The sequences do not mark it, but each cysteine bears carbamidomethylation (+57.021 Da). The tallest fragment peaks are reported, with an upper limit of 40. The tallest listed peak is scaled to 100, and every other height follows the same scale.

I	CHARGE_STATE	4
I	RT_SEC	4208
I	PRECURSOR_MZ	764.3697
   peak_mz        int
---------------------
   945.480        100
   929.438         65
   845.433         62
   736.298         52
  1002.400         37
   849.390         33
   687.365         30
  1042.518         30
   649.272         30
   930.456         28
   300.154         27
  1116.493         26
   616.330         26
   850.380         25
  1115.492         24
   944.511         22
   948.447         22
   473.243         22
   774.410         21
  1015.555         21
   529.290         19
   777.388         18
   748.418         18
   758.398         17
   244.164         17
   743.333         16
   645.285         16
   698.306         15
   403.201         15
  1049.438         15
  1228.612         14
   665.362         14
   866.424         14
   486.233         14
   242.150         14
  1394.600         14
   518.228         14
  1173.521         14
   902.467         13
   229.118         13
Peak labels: 777.388 y7 | 945.480 y9 | 473.243 y9 2+ | 743.333 b7 | 1002.400 b10 | 1115.492 b11 | 242.150 int. LAG | 1116.493 b11 isotope
Peptide call: FPPSQDASGDLYTTSSQLTLPATQCLAGK
Posterior probability: 60%
Next best: something else 40%

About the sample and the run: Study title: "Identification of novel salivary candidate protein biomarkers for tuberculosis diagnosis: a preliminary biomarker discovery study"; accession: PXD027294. Organism of origin: Homo sapiens. Saliva from people presenting with symptoms suggestive of tuberculosis was profiled by label-free shotgun proteomics to find candidate diagnostic protein biomarkers. Eleven confirmed TB cases were age-matched with eleven patients with other respiratory diseases, and pooled TB and non-TB samples were also run. Experimental condition: material: saliva. The protease used was trypsin. Instrument = Q Exactive; fragmentation = HCD.